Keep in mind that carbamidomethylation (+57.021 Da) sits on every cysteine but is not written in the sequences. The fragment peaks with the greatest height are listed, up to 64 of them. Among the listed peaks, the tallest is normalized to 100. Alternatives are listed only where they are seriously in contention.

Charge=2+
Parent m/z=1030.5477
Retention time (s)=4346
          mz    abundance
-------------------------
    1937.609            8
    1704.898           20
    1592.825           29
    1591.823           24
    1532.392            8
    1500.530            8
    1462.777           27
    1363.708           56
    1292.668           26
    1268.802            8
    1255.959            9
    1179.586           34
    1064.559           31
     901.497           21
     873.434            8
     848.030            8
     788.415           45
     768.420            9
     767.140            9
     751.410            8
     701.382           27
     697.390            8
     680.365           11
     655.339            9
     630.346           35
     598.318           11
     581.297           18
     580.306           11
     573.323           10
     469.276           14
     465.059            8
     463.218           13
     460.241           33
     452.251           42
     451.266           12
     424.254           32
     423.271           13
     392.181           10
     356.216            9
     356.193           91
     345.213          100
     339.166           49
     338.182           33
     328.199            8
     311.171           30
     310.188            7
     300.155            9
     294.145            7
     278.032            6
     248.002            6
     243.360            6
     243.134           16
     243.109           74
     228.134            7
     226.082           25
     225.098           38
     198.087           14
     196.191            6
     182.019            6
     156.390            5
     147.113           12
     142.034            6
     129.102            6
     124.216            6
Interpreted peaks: y1 147.113 | y3 345.213 | y4 460.241 | y5 573.323 | y6 630.346 | y7 701.382 | y8 788.415 | y9 901.497 | y10 1064.559 | y11 1179.586 | y12 1292.668 | y13 1363.708 | y14 1462.777 | y15 1591.823 | y16 1704.898 | b2 243.109 | b3 356.193 | b4 469.276 | b5 598.318 | b6 697.390 | b7 768.420 | y1-H2O 129.102 | b2-H2O 225.098 | b2-NH3 226.082 | b3-H2O 338.182 | b3-NH3 339.166 | b4-H2O 451.266 | b4-NH3 452.251 | b5-H2O 580.306 | b5-NH3 581.297 | b6-NH3 680.365 | a3 328.199 | int. NI 228.134 | int. IE 243.134 | int. EVA 300.155 | int. IIE 356.216 | int. LDY 392.181 | int. ALDY 463.218 | y15 isotope 1592.825
Rank 1: QNIIEVALDYLSAGLDPTK [0.50] or QNIIEVALDYLSAGIDPTK [0.50]
These differ only by I and L, which have the same mass.

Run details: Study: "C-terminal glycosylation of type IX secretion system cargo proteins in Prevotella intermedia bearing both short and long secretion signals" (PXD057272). The sample analysed here came from Prevotella intermedia ATCC 25611 = DSM 20706. For digestion, trypsin was used. The experiment used Orbitrap Fusion Lumos as its mass spectrometer.